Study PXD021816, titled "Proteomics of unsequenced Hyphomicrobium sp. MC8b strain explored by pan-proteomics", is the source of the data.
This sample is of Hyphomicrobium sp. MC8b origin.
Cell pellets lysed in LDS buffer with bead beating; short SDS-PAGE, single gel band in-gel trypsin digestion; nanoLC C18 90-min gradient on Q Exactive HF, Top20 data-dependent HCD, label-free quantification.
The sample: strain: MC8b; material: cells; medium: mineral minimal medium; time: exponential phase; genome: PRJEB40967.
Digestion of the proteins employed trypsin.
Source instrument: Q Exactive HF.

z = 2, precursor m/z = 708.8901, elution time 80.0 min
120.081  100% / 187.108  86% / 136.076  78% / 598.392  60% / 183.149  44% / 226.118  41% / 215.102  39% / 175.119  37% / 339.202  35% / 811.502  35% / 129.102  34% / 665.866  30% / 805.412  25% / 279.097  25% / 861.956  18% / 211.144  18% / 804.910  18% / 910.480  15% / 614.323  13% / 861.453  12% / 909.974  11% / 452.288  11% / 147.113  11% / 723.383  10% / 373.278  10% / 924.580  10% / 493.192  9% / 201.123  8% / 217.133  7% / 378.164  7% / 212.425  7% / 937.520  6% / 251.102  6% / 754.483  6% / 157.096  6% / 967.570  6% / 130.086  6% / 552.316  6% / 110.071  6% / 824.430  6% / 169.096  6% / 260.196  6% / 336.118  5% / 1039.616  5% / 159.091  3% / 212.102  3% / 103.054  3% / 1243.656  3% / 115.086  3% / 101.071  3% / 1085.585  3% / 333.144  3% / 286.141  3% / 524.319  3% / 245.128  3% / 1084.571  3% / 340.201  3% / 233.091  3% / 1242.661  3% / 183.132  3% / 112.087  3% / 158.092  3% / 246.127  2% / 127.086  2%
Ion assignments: imm. Q = 101.07 | y_1-H2O = 129.10 | y_1-NH3 = 130.09 | imm. Y = 136.08 | y_1 = 147.11 | a_2 = 187.11 | b_2 = 215.10 | y_2 = 260.20 | int DIG = 286.14 | int PQI = 339.20 | y_3 = 373.28 | b_3 = 378.16 | int PQIL = 452.29 | b_4 = 493.19 | y_5 = 598.39 | y_7 = 754.48 | y_8 = 811.50 | y_9 = 924.58 | y_10 = 1039.62
Rank 1: DVYDIGGVPQILK [0.99]
PTMs: none
Molecular formula: C65H105N15O20
Precursor error: -0.3 ppm
Backbone bonds with an ion: 9 of 12
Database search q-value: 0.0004
Protein: Dihydroxy-acid dehydratase (ilvD, N0B241)
Position in protein: 323-335
Measured neutral mass: 1415.766 Da
Residues the ladder does not order: D1-V2, G7-V8, P9-Q10